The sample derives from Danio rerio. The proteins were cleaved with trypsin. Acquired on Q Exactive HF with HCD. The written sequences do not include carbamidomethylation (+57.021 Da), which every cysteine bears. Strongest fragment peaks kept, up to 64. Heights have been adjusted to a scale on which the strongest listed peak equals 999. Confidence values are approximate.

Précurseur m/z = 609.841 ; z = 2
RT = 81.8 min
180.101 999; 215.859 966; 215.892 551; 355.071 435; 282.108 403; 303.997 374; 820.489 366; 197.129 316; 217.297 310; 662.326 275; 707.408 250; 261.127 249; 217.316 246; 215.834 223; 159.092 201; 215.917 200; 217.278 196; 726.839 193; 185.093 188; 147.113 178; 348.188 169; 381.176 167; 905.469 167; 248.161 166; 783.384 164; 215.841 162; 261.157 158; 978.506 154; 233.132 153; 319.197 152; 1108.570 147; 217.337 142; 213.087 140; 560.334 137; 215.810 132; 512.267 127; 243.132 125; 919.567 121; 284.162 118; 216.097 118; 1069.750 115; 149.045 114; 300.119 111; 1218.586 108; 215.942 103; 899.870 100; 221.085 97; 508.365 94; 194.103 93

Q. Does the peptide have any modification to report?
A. No, there is none to report.

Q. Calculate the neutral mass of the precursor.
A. With 1.00728 as the proton mass, (m/z − 1.00728) × 2 = 1217.667 Da.

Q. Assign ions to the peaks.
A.
- y1 +K, 147.11
- y2 +N, 261.16
- y3 +S, 348.19
- y5 +IV, 560.33
- y6 +F, 707.41
- y7 +L, 820.49
- y8 +V, 919.57
- b2 +DP, 213.09
- b3 +S, 300.12
- b5 +VL, 512.27
- b3-H2O, 282.11
- b4-H2O, 381.18
- a2, 185.09
- int. PSV, 284.16

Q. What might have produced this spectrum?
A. DPSVLFIVSNK [0.99]

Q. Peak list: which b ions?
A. b2, b3 and b5.